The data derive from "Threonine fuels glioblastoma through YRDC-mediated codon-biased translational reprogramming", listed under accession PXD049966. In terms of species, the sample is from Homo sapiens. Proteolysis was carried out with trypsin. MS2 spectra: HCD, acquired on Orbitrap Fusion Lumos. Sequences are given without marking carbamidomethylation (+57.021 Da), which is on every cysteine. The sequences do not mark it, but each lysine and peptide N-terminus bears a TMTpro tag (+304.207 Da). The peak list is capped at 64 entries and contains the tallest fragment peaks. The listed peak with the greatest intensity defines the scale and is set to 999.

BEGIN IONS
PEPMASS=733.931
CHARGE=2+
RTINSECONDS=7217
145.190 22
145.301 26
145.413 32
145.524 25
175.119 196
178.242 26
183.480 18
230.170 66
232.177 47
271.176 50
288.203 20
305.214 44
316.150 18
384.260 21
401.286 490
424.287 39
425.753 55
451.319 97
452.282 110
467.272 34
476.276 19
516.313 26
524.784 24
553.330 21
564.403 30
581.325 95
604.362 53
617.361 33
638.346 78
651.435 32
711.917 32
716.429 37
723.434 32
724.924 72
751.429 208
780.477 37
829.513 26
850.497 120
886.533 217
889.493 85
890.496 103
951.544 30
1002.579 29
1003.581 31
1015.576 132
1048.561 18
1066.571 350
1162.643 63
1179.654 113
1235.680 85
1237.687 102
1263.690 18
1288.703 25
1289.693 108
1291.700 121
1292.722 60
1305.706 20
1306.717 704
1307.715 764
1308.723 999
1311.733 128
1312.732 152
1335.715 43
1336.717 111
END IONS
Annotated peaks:
175.12  y1
288.20  y2
401.29  y3
516.31  y4
617.36  y5
716.43  y6
829.51  y7
886.53  y8
1015.58  y9
452.28  b1
581.33  b2
638.35  b3
751.43  b4
850.50  b5
951.54  b6
1066.57  b7
1179.65  b8
271.18  y2-17
384.26  y3-17
1048.56  b7-18
424.29  a1
553.33  a2
723.43  a4
724.92  prec-18^2
316.15  internal VTD
305.21  intact tag
Candidates:
1. FEGIVTDLIR - 99%
Chemical formula: C61[13C]7H112N14[15N]2O19
Intensity explained: 37%
Cleavages seen: 9 of 9
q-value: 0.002
Protein: Stress-70 protein, mitochondrial (HSPA9, P38646)
Protein positions: 351-360
Taxon: Homo sapiens
Precursor neutral mass: 1465.847 Da
Stretches of unproven order: none